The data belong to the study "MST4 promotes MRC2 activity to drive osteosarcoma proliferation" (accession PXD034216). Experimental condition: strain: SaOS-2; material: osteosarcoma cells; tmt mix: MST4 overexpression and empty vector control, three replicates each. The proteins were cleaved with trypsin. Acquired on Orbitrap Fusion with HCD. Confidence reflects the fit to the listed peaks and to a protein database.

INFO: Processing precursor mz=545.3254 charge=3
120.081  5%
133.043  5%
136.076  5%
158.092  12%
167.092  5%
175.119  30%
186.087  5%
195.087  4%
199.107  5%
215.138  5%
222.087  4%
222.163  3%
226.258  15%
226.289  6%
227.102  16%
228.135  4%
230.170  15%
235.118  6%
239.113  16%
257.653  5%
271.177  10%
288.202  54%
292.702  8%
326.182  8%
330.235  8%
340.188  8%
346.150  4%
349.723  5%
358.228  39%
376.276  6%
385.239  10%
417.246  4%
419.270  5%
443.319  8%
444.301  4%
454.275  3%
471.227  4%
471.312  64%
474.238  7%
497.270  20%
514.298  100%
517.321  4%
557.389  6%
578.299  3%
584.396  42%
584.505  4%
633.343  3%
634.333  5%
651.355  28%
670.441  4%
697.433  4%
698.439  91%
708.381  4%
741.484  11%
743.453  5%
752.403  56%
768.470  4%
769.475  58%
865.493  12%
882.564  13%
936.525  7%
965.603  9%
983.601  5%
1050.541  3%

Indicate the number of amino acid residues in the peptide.
Length: 12 residues.

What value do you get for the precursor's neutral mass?
Taking the proton mass 1.00728 off the m/z and then multiplying by 3 gives 1632.954 Da.

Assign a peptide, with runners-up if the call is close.
(+229.16)-QLLNAITHPEIR, 99%

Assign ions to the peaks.
175.119: y(1) +R, 288.202: y(2) +I, 417.246: y(3) +E, 514.298: y(4) +P, 257.653: y(4)++, 651.355: y(5) +H, 326.182: y(5)++, 752.403: y(6) +T, 865.493: y(7) +I, 936.525: y(8) +A, 358.228: b(1) +(+229.16)-Q, 471.312: b(2) +L, 584.396: b(3) +L, 698.439: b(4) +N, 769.475: b(5) +A, 882.564: b(6) +I, 983.601: b(7) +T, 158.092: y(1)-NH3, 271.177: y(2)-NH3, 497.270: y(4)-NH3, 633.343: y(5)-H2O, 634.333: y(5)-NH3, 965.603: b(7)-H2O, 330.235: a(1), 443.319: a(2), 670.441: a(4), 741.484: a(5), 186.087: int(NA), 199.107: int(PE-CO), 215.138: int(IT), 227.102: int(PE), 228.135: int(LN), 235.118: int(HP), 239.113: int(TH), 340.188: int(PEI), 230.170: cleaved tag

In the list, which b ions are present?
b1, b2, b3, b4, b5, b6 and b7.

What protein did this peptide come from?
Dephospho-CoA kinase domain-containing protein (DCAKD, Q8WVC6), residues 81 to 92.

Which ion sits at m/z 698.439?
The ion b(4) gives the peak at m/z 698.439; it corresponds to the first 4 residues (QLLN), charge 1+.